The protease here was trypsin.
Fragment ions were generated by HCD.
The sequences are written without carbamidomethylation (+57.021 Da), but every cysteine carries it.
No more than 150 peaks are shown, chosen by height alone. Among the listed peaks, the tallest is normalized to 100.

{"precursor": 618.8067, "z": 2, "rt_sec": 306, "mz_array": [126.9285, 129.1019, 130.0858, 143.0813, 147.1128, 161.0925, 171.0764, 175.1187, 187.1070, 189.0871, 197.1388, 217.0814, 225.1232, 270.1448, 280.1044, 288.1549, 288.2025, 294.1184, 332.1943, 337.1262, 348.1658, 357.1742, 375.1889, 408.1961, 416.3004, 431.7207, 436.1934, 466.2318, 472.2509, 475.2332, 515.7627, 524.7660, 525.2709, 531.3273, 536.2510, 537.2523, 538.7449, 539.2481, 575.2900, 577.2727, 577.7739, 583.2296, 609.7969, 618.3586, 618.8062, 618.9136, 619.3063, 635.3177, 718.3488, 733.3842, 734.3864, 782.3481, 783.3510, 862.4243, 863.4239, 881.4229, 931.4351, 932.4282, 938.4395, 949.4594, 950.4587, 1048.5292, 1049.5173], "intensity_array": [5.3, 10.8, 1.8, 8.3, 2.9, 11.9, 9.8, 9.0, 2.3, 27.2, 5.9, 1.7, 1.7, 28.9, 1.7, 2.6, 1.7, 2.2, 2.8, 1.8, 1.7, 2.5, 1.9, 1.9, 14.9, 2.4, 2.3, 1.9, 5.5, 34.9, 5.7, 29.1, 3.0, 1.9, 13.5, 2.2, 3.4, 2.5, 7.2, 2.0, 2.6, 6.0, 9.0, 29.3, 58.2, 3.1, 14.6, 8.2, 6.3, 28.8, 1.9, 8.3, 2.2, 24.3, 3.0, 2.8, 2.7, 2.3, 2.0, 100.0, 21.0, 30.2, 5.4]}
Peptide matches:
* STVSEDSDKIR	near certain, 99%
Modifications: none | Calculated monoisotopic mass: 1235.5994 Da | Explained intensity: 76% | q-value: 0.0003 | Precursor neutral mass: 1235.599 Da | Order not fixed by the main ion series: D6-S7
Matched peaks:
161.0925  a2
171.0764  b2-H2O
175.1187  y1
187.1070  internal-VS
189.0871  b2
217.0814  internal-SE
270.1448  b3-H2O
288.1549  b3
288.2025  y2
357.1742  b4-H2O
375.1889  b4
416.3004  y3
431.7207  y7(2+)
466.2318  y8-H2O(2+)
475.2332  y8(2+)
515.7627  y9-H2O(2+)
524.7660  y9(2+)
525.2709  y9(2+) M+1
531.3273  y4
575.2900  y10(2+)
609.7969  parent-H2O(2+)
618.8062  parent(2+)
619.3063  parent(2+) M+1
733.3842  y6
734.3864  y6 M+1
862.4243  y7
863.4239  y7 M+1
931.4351  y8-H2O
949.4594  y8
950.4587  y8 M+1
1048.5292  y9